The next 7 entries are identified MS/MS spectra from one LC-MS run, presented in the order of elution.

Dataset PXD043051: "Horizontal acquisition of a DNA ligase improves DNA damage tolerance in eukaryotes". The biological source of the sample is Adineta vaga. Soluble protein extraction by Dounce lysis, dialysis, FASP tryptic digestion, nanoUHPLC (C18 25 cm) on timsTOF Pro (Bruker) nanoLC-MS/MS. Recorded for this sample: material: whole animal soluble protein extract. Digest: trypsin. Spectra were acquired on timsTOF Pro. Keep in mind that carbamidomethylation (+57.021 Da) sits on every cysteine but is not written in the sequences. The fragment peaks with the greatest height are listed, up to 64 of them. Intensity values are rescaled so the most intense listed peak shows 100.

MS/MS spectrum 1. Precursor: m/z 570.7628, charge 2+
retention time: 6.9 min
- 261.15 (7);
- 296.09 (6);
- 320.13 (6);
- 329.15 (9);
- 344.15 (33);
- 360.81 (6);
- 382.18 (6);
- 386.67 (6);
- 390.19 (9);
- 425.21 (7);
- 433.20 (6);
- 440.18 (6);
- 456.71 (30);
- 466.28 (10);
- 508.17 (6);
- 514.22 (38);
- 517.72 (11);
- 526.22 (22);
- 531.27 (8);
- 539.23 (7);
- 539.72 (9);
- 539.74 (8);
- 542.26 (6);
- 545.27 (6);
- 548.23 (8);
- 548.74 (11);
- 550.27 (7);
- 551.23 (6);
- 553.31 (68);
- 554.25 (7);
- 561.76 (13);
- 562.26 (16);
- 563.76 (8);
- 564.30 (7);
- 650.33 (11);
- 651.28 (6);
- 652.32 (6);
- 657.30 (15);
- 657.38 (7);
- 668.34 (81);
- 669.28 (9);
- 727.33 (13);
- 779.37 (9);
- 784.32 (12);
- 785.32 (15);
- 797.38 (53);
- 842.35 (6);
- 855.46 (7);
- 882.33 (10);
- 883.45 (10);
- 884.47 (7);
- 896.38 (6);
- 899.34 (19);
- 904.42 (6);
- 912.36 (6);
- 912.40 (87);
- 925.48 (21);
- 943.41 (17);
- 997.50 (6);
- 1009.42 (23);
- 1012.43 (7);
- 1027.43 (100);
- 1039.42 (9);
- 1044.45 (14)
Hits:
1. LDDEDSYRK - 0.99
Monoisotopic mass: 1139.5095 Da
Matched intensity: 57%
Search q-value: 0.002
What each peak is: y3 466.28, y4 553.31, y5 668.34, y6 797.38, y7 912.40, y7++ 456.71, y8 1027.43, y8++ 514.22, b3 344.15, y5-H2O 650.33, y6-H2O 779.37, y6-H2O++ 390.19, y8-H2O 1009.42, precursor-H2O++ 561.76, precursor-H2O++ M+1 562.26

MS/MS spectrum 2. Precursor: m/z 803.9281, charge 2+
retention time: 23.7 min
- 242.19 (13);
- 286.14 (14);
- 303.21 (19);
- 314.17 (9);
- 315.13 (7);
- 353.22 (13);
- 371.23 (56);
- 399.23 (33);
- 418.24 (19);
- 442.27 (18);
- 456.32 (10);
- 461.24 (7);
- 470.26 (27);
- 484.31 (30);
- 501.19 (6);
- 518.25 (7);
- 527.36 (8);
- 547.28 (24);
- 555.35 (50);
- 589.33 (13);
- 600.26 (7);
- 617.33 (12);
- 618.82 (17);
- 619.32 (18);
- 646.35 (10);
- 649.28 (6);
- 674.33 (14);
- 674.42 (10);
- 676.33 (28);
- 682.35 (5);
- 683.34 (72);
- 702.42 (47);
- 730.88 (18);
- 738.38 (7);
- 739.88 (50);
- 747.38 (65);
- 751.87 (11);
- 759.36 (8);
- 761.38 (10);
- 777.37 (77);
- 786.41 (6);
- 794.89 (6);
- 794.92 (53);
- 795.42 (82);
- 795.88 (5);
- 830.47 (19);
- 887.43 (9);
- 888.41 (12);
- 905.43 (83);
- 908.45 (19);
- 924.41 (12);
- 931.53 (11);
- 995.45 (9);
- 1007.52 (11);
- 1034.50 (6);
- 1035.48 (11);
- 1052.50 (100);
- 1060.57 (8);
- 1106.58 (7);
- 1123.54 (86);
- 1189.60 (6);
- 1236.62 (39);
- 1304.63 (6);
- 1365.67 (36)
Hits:
1. LKELAFQTEEDRK - 0.99
Monoisotopic mass: 1605.8362 Da
Matched intensity: 80%
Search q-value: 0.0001
What each peak is: y2 303.21, y3 418.24, y4 547.28, y5 676.33, y6 777.37, y7 905.43, y8 1052.50, y9 1123.54, y10 1236.62, y10++ 618.82, y11 1365.67, y11++ 683.34, y12++ 747.38, b2 242.19, b3 371.23, b4 484.31, b5 555.35, b6 702.42, b7 830.47, b8 931.53, b9 1060.57, b11 1304.63, b12++ 730.88, y6-H2O 759.36, y7-H2O 887.43, y7-NH3 888.41, y8-H2O 1034.50, y8-NH3 1035.48, y11-H2O++ 674.33, y12-H2O++ 738.38, b3-H2O 353.22, a4 456.32, a5 527.36, a6 674.42, precursor-H2O++ 794.92, precursor-NH3++ 795.42, internal ELA 314.17, internal KELA 442.27, internal ELAF 461.24, y10++ M+1 619.32

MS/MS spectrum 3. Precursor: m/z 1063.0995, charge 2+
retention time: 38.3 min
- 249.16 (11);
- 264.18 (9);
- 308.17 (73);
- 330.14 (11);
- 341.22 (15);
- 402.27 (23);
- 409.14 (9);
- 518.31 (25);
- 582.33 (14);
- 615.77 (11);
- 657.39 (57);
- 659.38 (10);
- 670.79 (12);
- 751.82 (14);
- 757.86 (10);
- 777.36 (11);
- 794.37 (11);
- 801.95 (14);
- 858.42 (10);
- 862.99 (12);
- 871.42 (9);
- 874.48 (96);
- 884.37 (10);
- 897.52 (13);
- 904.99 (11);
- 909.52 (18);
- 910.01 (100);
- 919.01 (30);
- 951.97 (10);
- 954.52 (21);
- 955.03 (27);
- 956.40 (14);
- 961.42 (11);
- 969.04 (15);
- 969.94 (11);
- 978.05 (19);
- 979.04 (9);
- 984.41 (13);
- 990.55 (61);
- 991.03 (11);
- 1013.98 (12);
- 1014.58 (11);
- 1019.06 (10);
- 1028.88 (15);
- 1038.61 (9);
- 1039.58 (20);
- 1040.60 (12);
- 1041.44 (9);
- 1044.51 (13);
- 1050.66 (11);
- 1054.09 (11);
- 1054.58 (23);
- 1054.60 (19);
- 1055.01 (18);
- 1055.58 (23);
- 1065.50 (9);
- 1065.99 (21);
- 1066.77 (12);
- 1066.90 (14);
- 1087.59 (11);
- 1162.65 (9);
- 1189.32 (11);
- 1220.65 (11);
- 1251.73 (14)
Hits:
1. VAHPLLQDGRPNVAPSAIAAK - 0.90
Monoisotopic mass: 2124.1804 Da
Matched intensity: 47%
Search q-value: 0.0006
What each peak is: y4 402.27, y7 657.39, y13 1251.73, y18++ 909.52, y19++ 978.05, b3 308.17, b5 518.31, b8 874.48, b10 1087.59, b18++ 919.01, b19++ 954.52, y19-H2O++ 969.04, b18-H2O++ 910.01, precursor-H2O++ 1054.09, precursor-NH3++ 1054.58, b19++ M+1 955.03

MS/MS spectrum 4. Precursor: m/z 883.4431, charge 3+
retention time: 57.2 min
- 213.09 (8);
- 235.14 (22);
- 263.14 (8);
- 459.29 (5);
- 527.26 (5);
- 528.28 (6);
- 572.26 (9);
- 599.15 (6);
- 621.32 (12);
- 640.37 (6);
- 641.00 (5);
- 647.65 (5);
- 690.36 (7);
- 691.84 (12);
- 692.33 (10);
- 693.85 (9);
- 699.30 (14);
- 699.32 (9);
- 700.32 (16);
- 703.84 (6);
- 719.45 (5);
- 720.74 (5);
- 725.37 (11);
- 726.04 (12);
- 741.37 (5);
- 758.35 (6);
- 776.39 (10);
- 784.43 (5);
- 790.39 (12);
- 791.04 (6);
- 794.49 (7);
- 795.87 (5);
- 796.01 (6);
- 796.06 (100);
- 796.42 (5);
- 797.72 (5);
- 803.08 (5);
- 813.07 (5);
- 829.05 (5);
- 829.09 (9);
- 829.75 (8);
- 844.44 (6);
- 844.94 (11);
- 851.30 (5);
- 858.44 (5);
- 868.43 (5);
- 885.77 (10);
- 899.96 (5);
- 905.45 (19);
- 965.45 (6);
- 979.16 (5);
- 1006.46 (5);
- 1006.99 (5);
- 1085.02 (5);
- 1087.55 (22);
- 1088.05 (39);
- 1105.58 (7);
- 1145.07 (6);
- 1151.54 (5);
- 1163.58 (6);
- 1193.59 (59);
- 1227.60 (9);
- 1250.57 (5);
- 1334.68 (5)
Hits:
1. YVPDPNFQPEKVETVSQACAGLAK - 0.90
Monoisotopic mass: 2647.2952 Da
Matched intensity: 49%
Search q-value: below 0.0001
What each peak is: y5 459.29, y7 690.36, y9 905.45, y11 1105.58, y16++ 844.44, y20++ 1087.55, y21++ 1145.07, y22++ 1193.59, y22+++ 796.06, y23+++ 829.09, b2 263.14, y17-NH3++ 899.96, b18-NH3++ 1006.99, a2 235.14, y16++ M+1 844.94, y20++ M+1 1088.05

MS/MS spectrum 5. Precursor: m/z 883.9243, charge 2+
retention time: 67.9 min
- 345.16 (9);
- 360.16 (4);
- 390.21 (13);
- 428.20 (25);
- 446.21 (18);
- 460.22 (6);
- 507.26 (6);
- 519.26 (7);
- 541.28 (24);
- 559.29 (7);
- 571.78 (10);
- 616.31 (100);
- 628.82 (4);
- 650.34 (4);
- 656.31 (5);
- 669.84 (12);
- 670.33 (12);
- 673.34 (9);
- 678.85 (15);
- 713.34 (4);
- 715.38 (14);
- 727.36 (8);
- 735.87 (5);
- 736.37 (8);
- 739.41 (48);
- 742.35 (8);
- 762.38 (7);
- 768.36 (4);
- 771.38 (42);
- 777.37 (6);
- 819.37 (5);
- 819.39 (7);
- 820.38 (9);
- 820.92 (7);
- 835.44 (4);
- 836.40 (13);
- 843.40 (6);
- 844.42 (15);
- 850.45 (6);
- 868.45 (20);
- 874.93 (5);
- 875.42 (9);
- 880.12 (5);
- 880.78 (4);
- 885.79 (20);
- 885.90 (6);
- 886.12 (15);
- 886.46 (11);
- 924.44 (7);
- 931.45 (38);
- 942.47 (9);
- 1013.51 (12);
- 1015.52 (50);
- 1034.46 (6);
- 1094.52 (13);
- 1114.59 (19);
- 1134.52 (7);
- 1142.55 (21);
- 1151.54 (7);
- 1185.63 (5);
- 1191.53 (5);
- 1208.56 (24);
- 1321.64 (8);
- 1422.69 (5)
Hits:
1. NVMTINYSEVPEWGK - 0.99
Monoisotopic mass: 1765.8345 Da
Matched intensity: 48%
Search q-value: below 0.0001
Protein: Enoyl reductase (ER) domain-containing protein (EDS130_LOCUS28879, A0A815Z6G9)
What each peak is: y3 390.21, y4 519.26, y5 616.31, y6 715.38, y7 844.42, y8 931.45, y9 1094.52, y10 1208.56, y11 1321.64, y12 1422.69, y13++ 777.37, b3 345.16, b4 446.21, b5 559.29, b6 673.34, b7 836.40, b10 1151.54, y10-NH3 1191.53, y13-H2O++ 768.36, b4-H2O 428.20, b5-H2O 541.28, b6-NH3 656.31, b7-NH3 819.37, b9-H2O 1034.46, b10-NH3 1134.52, precursor-H2O++ 874.93, precursor-NH3++ 875.42, internal MTIN 460.22

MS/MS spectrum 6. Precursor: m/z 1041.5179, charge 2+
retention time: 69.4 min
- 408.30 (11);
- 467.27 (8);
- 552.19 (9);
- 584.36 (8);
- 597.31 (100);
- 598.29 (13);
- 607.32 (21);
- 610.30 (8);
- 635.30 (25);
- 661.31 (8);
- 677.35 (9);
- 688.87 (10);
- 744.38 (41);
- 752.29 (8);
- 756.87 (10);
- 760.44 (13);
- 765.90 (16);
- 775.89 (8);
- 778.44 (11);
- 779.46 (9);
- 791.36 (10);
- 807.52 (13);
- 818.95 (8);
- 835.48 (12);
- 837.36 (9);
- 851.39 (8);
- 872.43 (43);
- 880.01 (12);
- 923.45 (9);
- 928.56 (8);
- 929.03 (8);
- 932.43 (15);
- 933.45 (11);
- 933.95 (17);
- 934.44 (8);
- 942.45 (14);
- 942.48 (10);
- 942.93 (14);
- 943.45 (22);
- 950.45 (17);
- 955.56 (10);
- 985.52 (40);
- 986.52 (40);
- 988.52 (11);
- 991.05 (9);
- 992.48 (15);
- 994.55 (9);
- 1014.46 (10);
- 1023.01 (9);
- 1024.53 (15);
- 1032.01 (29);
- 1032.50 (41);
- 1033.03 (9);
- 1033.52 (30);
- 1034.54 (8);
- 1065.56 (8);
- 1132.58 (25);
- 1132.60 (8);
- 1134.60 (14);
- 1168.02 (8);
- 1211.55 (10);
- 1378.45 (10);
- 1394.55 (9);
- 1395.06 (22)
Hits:
1. VVYGDTDSLFIQFPHSTR - 0.90
Monoisotopic mass: 2081.0218 Da
Matched intensity: 43%
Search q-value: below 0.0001
What each peak is: y5 597.31, y6 744.38, y7 872.43, y8 985.52, y9 1132.60, y16++ 942.45, b6 635.30, b8 837.36, b9 950.45, y13-H2O++ 765.90, y16-H2O++ 933.45, y16-NH3++ 933.95, b9-H2O 932.43, precursor-H2O++ 1032.50, y8 M+1 986.52

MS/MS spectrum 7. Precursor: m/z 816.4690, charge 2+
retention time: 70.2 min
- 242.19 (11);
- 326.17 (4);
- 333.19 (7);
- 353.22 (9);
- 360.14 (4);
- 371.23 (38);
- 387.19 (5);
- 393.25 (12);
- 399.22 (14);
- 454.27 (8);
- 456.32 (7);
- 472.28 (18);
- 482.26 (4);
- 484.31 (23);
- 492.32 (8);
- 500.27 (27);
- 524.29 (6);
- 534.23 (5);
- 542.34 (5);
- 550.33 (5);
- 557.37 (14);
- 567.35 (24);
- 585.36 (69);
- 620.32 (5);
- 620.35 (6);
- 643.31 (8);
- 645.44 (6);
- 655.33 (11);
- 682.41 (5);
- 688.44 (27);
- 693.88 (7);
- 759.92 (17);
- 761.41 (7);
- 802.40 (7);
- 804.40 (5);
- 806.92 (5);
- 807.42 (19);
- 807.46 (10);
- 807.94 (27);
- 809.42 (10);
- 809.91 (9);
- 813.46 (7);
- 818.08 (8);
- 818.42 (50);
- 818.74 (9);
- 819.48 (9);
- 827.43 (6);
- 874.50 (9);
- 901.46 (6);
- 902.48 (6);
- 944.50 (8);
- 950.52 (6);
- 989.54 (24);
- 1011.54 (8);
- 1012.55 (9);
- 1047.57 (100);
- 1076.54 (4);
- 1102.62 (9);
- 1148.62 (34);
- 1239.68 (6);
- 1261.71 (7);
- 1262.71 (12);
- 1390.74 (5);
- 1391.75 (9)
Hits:
1. LKELTPMMPVVFVK - 0.99
Monoisotopic mass: 1630.9190 Da
Matched intensity: 62%
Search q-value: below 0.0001
What each peak is: y3 393.25, y4 492.32, y6 688.44, y7 819.48, y8 950.52, y9 1047.57, y9++ 524.29, y10 1148.62, y11 1261.71, y12 1390.74, y13++ 759.92, b2 242.19, b3 371.23, b4 484.31, b5 585.36, b6 682.41, b7 813.46, b8 944.50, b11 1239.68, b11++ 620.35, b12++ 693.88, b3-H2O 353.22, b5-H2O 567.35, a4 456.32, a5 557.37, precursor-H2O++ 807.46, precursor-NH3++ 807.94, internal PMM 360.14, internal KELT 472.28, internal PVVFV 542.34, internal PMMPVV 655.33
Probably mixed in: LREEDALIAWTWK, charge 2, m/z 815.94; its peaks: y2 333.19, y4 620.32, b5 643.31, b7 827.43, b9 1011.54